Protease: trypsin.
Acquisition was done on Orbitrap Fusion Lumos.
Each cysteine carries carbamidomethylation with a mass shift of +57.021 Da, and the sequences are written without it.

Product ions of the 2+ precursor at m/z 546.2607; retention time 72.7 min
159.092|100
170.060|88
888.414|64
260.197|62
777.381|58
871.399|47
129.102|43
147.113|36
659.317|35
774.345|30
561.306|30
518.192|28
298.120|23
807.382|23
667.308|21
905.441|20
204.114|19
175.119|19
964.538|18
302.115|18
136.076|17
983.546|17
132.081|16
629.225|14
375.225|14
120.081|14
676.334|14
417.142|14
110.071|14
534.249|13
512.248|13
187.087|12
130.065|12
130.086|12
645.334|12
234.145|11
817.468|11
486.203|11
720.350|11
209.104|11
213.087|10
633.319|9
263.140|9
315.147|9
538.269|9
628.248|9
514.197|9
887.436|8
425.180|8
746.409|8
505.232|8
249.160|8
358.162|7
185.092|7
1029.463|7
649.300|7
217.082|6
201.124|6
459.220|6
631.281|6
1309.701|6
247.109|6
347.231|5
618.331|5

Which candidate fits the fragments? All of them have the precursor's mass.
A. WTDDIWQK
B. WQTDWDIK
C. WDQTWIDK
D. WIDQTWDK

B
Matched fragment ions of the b and y series: 4 for A, 8 for B, 5 for C and 2 for D.

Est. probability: 99%
Labelled peaks:
159.092	imm W
888.414	y(7)-NH3
260.197	y(2)
777.381	y(6)
129.102	y(1)-H2O
147.113	y(1)
561.306	y(4)
518.192	int TDWD
298.120	b(2)-NH3
905.441	y(7)
375.225	y(3)
676.334	y(5)
417.142	int DWD
130.086	y(1)-NH3
315.147	b(2)
514.197	b(4)-NH3
887.436	y(7)-H2O
Probably co-isolated: KFDLEILSK, charge 2, m/z 546.82; its peaks: y(2) 234.145, y(3) 347.231, b(6) 746.409, y(7) 817.468, y(8) 964.538